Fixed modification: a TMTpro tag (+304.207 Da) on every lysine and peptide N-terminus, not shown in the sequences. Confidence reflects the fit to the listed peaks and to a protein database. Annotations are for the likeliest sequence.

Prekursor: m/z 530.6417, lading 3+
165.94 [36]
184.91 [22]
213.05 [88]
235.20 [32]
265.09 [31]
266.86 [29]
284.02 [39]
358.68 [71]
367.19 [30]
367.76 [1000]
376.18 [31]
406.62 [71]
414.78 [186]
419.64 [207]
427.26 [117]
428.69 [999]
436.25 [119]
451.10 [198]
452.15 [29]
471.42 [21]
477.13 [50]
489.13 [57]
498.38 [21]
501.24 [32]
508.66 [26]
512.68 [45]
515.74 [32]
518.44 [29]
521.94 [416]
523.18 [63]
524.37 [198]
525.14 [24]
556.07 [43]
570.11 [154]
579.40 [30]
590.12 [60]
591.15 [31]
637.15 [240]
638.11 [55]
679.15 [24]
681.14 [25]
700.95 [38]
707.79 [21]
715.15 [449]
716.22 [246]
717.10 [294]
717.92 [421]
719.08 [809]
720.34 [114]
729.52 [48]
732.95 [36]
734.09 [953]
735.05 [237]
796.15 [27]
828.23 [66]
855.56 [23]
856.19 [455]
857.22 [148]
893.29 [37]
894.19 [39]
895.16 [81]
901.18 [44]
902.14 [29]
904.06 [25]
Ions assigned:
451.10 → y1 +K
521.94 → y2 +A
637.15 → y3 +D
734.09 → y4 +P
436.25 → y5^2 +H
376.18 → b1 +A
489.13 → b2 +L
590.12 → b3 +T
719.08 → b4 +E
856.19 → b5 +H
428.69 → b5^2
477.13 → b6^2 +P
570.11 → b8^2 +DA
717.10 → y4-17
427.26 → y5-18^2
419.64 → b5-18^2
367.76 → y4^2 or y7^3
524.37 → parent-18^3
452.15 → y1+i
591.15 → b3+i
638.11 → y3+i
735.05 → y4+i
857.22 → b5+i
Match: ALTEHPDAK (confidence 0.99)
Formula: C58[13C]14H118N14[15N]4O21; Theoretical neutral mass: 1588.9070 Da; Mass error: -2.3 ppm; Bond coverage: 8 of 8; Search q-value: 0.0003; Observed mass: 1588.903 Da; Order taken from the database: none

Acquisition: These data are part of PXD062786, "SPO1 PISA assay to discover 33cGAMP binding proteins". Source species: Bacillus phage SPO1. Cleavage enzyme: trypsin. Precursors were fragmented using CID; instrument: Orbitrap Eclipse. Fragments were measured at unit resolution, so match them within 0.5 m/z.